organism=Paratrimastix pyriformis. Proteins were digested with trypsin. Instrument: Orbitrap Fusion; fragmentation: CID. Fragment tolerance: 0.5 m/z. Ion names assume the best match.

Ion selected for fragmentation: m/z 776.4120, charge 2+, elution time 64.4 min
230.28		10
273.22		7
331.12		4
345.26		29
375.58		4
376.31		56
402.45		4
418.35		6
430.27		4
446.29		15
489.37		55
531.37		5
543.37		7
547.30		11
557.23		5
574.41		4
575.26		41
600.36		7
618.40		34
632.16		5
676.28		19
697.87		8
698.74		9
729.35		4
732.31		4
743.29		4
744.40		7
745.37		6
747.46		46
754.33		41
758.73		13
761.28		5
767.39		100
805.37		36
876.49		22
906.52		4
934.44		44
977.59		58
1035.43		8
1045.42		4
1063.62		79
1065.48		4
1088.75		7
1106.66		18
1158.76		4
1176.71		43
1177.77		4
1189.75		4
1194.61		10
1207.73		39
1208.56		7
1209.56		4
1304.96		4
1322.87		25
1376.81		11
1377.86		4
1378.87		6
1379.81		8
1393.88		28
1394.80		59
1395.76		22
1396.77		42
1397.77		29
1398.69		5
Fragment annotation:
345.26	b1
376.31	y1
418.35	a2
446.29	b2
489.37	y2
547.30	a3
557.23	b3-H2O
575.26	b3
600.36	y3-H2O
618.40	y3
676.28	b4
747.46	y4
767.39	parent-H2O++
805.37	b5
876.49	y5
906.52	a6
934.44	b6
977.59	y6
1035.43	a7
1045.42	b7-H2O
1063.62	b7
1106.66	y7
1176.71	b8
1177.77	b8 isotope
1189.75	y8-H2O
1207.73	y8
1208.56	y8 isotope
Shortlist:
  [TMT6plex]-DTETEEEIK[TMT6plex] (prob. 99%)
PTMs: a TMT 6/10/11-plex tag on the N-terminus and a TMT 6/10/11-plex tag on K9
Molecular formula: C60[13C]8H112N12[15N]2O26
Calculated monoisotopic mass: 1550.8081 Da
Intensity explained: 65%
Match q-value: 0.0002
Species: Paratrimastix pyriformis
Observed mass: 1550.809 Da
Residues whose order the peaks leave open: none